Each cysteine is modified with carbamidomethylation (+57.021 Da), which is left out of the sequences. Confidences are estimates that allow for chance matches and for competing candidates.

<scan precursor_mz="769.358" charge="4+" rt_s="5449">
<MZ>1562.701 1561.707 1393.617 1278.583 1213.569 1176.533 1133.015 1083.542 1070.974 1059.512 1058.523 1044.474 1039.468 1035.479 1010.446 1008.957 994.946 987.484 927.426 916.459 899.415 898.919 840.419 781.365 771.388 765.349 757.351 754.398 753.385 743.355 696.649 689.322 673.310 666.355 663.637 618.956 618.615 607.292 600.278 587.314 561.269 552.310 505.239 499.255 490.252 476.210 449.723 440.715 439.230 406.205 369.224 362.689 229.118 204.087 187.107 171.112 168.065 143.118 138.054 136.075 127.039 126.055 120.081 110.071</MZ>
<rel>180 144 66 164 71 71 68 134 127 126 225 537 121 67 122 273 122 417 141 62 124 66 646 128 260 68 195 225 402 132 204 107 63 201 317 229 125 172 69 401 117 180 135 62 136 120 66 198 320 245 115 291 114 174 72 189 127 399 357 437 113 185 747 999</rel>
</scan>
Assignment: RLSTEHSSVSEYHPADGYAFSSNIYTR
Certainty: 0.99
PTMs: none | Formula: C134H196N38O46 | Monoisotopic mass: 3073.4166 Da | Matched intensity: 69% | Source protein: Epidermal growth factor receptor kinase substrate 8 (EPS8, Q12929) | Taxon: Homo sapiens | Precursor neutral mass: 3073.403 Da
What each peak is: 110.071 -> H immonium, 120.081 -> F immonium, 136.075 -> Y immonium, 187.107 -> int SV, 362.689 -> b6^2, 406.205 -> b7^2, 439.230 -> y3, 440.715 -> b8-H2O^2, 449.723 -> b8^2, 490.252 -> b9-H2O^2, 499.255 -> b9^2, 505.239 -> b13^3, 552.310 -> y4, 561.269 -> b15^3, 587.314 -> b5, 607.292 -> b11^2, 618.615 -> b17^3, 618.956 -> b17^3+i, 666.355 -> y5, 696.649 -> b19^3, 753.385 -> y6, 757.351 -> b13^2, 781.365 -> y14^2, 840.419 -> y7, 898.919 -> b16^2, 899.415 -> b16^2+i, 927.426 -> b17^2, 987.484 -> y8, 1008.957 -> b18^2, 1035.479 -> b19-H2O^2, 1039.468 -> y18^2, 1044.474 -> b19^2, 1058.523 -> y9, 1213.569 -> b11, 1393.617 -> y12, 1561.707 -> y14, 1562.701 -> y14+i

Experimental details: Sample from Homo sapiens. Recorded for this sample: material: cultured cells; method: SILAC triplex (light, medium, heavy), Q Exactive HCD DDA; mixed cell types: embryonic stem cells, embryonic stem cell-derived MSC, bone marrow-derived MSC; extract: nuclear protein fraction; fraction: 7. The digest was prepared with trypsin. These are HCD spectra.